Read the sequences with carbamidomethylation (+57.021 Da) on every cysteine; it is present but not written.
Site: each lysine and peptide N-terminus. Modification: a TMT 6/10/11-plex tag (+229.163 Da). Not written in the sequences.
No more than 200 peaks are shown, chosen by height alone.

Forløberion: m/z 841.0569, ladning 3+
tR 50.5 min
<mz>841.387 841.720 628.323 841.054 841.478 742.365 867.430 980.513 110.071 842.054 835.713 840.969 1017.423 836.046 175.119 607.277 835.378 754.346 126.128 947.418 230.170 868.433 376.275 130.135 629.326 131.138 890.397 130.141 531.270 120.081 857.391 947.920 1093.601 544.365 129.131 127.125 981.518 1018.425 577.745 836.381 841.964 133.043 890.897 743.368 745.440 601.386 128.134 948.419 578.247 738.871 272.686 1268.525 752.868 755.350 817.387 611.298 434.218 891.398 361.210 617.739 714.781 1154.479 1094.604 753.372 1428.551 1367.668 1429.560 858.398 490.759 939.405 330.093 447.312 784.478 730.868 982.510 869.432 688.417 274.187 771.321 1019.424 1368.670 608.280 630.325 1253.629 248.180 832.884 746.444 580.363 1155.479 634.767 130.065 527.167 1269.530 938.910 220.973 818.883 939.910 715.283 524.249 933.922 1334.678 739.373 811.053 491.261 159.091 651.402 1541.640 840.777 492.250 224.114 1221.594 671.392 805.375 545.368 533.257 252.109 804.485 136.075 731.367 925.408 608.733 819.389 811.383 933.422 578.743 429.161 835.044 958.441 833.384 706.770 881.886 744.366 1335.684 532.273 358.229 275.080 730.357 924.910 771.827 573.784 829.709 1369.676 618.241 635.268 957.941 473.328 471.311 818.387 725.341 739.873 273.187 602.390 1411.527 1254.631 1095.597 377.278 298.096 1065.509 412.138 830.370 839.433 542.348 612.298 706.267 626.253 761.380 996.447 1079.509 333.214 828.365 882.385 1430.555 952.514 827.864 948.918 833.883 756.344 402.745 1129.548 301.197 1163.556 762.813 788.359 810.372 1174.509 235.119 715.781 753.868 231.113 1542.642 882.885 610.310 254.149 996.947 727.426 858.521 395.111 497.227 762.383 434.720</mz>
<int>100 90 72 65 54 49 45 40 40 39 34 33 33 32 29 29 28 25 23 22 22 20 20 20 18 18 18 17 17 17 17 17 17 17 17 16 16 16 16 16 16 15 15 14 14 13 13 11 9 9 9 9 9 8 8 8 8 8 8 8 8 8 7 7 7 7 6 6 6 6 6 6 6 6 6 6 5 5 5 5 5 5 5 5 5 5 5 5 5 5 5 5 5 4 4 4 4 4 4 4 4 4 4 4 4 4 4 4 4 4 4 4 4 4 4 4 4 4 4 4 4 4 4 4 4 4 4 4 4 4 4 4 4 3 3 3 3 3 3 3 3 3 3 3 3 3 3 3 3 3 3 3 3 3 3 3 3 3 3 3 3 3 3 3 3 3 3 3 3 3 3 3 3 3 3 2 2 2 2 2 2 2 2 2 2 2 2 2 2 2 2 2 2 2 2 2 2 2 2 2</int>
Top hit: MMDFLLLCNHCDNPPCVR
Certainty: very strong, 99%
PTMs: only the fixed ones
Formula: C103[13C]4H170N29[15N]O30S5
Calculated mass: 2520.1407 Da
Explained intensity: 76%
Cleavages seen: 17 of 17
Precursor neutral mass: 2520.149 Da
Identified fragments: 175.119: y1, 274.187: y2, 434.218: y3, 531.270: y4, 628.323: y5, 742.365: y6, 857.391: y7, 1017.423: y8, 1154.479: y9, 577.745: y9++, 1268.525: y10, 634.767: y10++, 1428.551: y11, 714.781: y11++, 1541.640: y12, 771.321: y12++, 827.864: y13++, 957.941: y15++, 361.210: b1, 492.250: b2, 607.277: b3, 754.346: b4, 867.430: b5, 980.513: b6, 1093.601: b7, 1253.629: b8, 1367.668: b9, 752.868: b10++, 832.884: b11++, 890.397: b12++, 947.418: b13++, 611.298: y5-NH3, 725.341: y6-NH3, 626.253: y10-NH3++, 1411.527: y11-NH3, 706.267: y11-NH3++, 762.813: y12-NH3++, 881.886: b12-NH3++, 938.910: b13-NH3++, 333.214: a1, 839.433: a5, 952.514: a6, 835.044: precursor-H2O+++, 835.378: precursor-NH3+++, 841.054: precursor+++, 224.114: int. NH-CO, 252.109: int. NH, 275.080: int. CN, 298.096: int. HC, 412.138: int. CNH, 527.167: int. NHCD, 110.071: imm H, 120.081: imm F, 133.043: imm C(cam), 230.170: intact tag, 126.128: tag reporter, 127.125: tag reporter, 128.134: tag reporter, 129.131: tag reporter, 130.135: tag reporter, 130.141: tag reporter, 131.138: tag reporter, 532.273: y4 isotope, 578.247: y9++ isotope, 578.743: y9++ 2nd isotope, 608.280: b3 isotope, 612.298: y5-NH3 isotope, 629.326: y5 isotope, 630.325: y5 2nd isotope, 635.268: y10++ isotope, 706.770: y11-NH3++ isotope, 715.283: y11++ isotope, 715.781: y11++ 2nd isotope, 743.368: y6 isotope, 744.366: y6 2nd isotope, 753.372: b10++ isotope, 753.868: b10++ 2nd isotope, 755.350: b4 isotope, 771.827: y12++ isotope, 828.365: y13++ isotope, 833.384: b11++ isotope, 833.883: b11++ 2nd isotope, 835.713: precursor-NH3+++ isotope, 836.046: precursor-NH3+++ 2nd isotope, 836.381: precursor-NH3+++ 3rd isotope, 841.387: precursor+++ isotope, 841.720: precursor+++ 2nd isotope, 842.054: precursor+++ 3rd isotope, 858.398: y7 isotope, 868.433: b5 isotope, 869.432: b5 2nd isotope, 882.385: b12-NH3++ isotope, 882.885: b12-NH3++ 2nd isotope, 890.897: b12++ isotope, 891.398: b12++ 2nd isotope, 939.405: b13-NH3++ isotope, 939.910: b13-NH3++ 2nd isotope, 947.920: b13++ isotope, 948.419: b13++ 2nd isotope, 948.918: b13++ 3rd isotope, 958.441: y15++ isotope, 981.518: b6 isotope, 1018.425: y8 isotope, 1019.424: y8 2nd isotope, 1094.604: b7 isotope, 1155.479: y9 isotope, 1254.631: b8 isotope, 1269.530: y10 isotope, 1368.670: b9 isotope, 1369.676: b9 2nd isotope, 1429.560: y11 isotope, 1430.555: y11 2nd isotope, 1542.642: y12 isotope

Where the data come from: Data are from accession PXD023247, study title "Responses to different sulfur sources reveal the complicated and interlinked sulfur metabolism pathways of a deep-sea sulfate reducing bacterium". The sample material stems from Oceanidesulfovibrio marinus. Conditions of this sample: run type: fraction series; strain: CS1; material: cells. The digest was prepared with trypsin. Fragmentation by HCD; spectra measured on Q Exactive Plus.